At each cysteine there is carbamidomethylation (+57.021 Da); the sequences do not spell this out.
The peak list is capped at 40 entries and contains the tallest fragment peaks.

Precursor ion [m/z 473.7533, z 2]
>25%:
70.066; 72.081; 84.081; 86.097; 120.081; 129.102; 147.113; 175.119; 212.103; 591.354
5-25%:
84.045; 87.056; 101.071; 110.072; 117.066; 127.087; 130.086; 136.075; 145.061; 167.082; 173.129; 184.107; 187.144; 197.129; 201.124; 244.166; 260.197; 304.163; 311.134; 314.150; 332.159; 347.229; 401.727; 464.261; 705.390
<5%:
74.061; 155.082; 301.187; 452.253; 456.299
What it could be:
1) SGPNPFSIK (99%)
Modified residues: none
Chemical formula: C43H67N11O13
Monoisotopic mass: 945.4920 Da
Precursor mass error: +0.1 ppm
Explained intensity: 77%
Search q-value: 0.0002
Protein's organism: Dreissena polymorpha
Neutral mass: 945.492 Da
Order not fixed by the main ion series: S1-G2, P5-F6
Ion assignments:
70.066	P immonium
84.081	K-NH3 immonium
86.097	L/I immonium
87.056	N immonium
117.066	a2
120.081	F immonium
127.087	GP-CO internal
129.102	y1-H2O
130.086	y1-NH3
145.061	b2
147.113	y1
155.082	GP internal
173.129	SI-CO internal
184.107	PN-CO internal
201.124	SI internal
212.103	PN internal
260.197	y2
314.150	PFS-H2O internal
332.159	PFS internal
347.229	y3
401.727	y7++
591.354	y5
705.390	y6

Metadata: Organism: Dreissena polymorpha. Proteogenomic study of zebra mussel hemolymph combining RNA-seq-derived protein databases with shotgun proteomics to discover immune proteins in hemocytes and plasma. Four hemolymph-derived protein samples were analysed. Peptides were generated by digestion with trypsin. MS instrument: Q Exactive.